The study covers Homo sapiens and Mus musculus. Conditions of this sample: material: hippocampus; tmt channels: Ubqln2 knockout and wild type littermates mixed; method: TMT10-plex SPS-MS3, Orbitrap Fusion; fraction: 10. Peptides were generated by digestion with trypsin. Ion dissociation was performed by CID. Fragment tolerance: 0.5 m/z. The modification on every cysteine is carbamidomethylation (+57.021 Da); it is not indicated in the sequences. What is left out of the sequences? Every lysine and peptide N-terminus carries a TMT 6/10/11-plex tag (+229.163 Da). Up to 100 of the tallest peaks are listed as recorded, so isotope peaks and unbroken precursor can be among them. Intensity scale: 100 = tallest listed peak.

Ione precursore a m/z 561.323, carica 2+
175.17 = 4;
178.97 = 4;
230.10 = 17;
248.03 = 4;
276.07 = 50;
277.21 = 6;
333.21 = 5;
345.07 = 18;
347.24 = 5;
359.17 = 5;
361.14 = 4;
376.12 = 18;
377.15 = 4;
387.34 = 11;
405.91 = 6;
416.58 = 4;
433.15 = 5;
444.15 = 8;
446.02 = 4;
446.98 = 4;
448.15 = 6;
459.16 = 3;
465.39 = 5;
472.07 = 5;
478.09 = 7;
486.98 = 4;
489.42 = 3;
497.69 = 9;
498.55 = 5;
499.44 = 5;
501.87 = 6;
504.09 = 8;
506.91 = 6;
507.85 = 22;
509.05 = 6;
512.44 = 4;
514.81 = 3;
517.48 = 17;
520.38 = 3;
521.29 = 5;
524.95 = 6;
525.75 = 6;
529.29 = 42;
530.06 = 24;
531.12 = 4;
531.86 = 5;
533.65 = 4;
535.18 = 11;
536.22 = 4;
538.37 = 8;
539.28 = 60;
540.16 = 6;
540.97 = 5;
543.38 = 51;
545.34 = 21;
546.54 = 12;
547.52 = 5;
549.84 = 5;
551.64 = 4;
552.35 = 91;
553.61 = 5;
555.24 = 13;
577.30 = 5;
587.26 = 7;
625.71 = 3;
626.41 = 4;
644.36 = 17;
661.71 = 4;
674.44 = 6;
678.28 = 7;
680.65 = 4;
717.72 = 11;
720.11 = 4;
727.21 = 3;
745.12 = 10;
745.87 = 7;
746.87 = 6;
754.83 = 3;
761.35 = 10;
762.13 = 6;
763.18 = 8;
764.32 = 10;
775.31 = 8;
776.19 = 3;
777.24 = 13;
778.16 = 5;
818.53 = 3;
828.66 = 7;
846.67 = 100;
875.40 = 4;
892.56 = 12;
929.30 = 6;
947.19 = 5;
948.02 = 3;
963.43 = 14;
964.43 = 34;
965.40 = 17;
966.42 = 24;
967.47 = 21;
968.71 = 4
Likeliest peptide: DVTVTTTR
Confidence: 99%
Not ruled out: none close
Molecular formula: C44[13C]4H85N12[15N]O17; Calculated monoisotopic mass: 1120.6291 Da; Explained intensity: 31%; Backbone bonds with an ion: 6 of 7; Source protein: Nucleosome assembly protein 1-like 3 (Nap1l3, Q794H2); Stretches of unproven order: none
Assignments: 175.17 is y1, 276.07 is y2, 577.30 is y5, 678.28 is y6, 777.24 is y7, 345.07 is b1, 444.15 is b2, 545.34 is b3, 644.36 is b4, 846.67 is b6, 359.17 is y3-18, 626.41 is b4-18, 552.35 is p-18(2+), 778.16 is y7+i